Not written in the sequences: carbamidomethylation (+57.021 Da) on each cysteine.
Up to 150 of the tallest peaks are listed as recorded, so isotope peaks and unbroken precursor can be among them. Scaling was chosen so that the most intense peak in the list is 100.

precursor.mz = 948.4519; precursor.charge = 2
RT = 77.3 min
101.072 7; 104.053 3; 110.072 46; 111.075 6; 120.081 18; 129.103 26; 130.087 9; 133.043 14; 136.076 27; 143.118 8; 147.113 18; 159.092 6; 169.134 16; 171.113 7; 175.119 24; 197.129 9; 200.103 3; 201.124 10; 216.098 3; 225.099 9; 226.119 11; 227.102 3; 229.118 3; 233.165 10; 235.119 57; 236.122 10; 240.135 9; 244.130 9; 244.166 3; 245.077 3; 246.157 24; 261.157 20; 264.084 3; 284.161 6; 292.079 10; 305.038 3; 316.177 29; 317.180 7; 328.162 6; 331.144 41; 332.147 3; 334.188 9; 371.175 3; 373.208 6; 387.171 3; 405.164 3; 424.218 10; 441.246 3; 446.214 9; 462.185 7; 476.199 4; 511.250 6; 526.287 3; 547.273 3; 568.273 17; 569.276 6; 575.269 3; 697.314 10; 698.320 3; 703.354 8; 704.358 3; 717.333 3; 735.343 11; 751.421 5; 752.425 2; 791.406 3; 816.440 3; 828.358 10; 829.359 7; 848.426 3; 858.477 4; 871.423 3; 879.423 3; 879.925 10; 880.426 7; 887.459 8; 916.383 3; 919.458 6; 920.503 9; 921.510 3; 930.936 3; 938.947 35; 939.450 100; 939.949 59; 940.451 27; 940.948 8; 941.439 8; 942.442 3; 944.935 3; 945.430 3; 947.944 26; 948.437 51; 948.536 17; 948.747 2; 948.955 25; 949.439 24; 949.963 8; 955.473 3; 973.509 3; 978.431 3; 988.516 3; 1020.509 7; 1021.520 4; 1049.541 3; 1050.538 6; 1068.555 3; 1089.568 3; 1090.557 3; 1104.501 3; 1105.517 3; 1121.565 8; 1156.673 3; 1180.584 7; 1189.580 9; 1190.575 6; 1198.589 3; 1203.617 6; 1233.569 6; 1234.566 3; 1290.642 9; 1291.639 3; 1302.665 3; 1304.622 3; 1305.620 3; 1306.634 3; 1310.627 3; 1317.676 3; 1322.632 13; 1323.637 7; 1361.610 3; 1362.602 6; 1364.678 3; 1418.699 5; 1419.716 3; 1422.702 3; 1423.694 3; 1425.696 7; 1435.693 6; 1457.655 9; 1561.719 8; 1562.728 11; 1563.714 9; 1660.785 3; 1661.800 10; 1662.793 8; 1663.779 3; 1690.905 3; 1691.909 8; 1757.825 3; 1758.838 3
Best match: HPVSLEQYLMEGSYNK as its M+1 isotope [0.85]; or none of these [0.15]
PTMs: none | Molecular formula: C84H127N21O27S | Calculated mass: 1893.8931 Da | Share of listed intensity explained: 51% | Observed mass: 1894.889 Da (M+1 peak) | Residues the ladder does not order: S4-L5, E6-Q7, Y8-L9
Interpreted peaks: precursor-H2O++ isotope at 939.450; precursor-H2O++ 2nd isotope at 939.949; b2 at 235.119; imm(H) at 110.072; precursor-H2O++ at 938.947; b3-H2O at 316.177; precursor-H2O++ 3rd isotope at 940.451; imm(Y) at 136.076; y1-H2O at 129.103; y2 at 261.157; y1 at 147.113; y5 at 568.273; int. PV-CO at 169.134; y13 isotope at 1562.728; y14 isotope at 1661.800; int. SL at 201.124; y3 at 424.218; y7 at 828.358; y6 at 697.314; b2 isotope at 236.122; y15++ isotope at 879.925; int. PV at 197.129; y2-NH3 at 244.130; y1-NH3 at 130.087; b3 at 334.188; y12-NH3 at 1457.655; y13 at 1561.719; y14 2nd isotope at 1662.793; y7 isotope at 829.359; b3-H2O isotope at 317.180; b10-H2O at 1180.584; imm(Q) at 101.072; y15++ 2nd isotope at 880.426; y11 isotope at 1362.602; b9-H2O isotope at 1050.538; y5 isotope at 569.276; imm(H) isotope at 111.075; int. PVS at 284.161; y4 at 511.250; y14 at 1660.785; int. PVSLE at 526.287; y9 at 1104.501; b9-H2O at 1049.541; b10 at 1198.589; y15 isotope at 1758.838; y15++ at 879.423; y15 at 1757.825; y6 isotope at 698.320; imm(M) at 104.053; b7 at 791.406; y11 at 1361.610

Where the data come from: Sample organism: Homo sapiens. Sample conditions: material: bladder tissue; method: LC-MS/MS, Q Exactive HF. Digestion was done with trypsin. Fragmentation: HCD.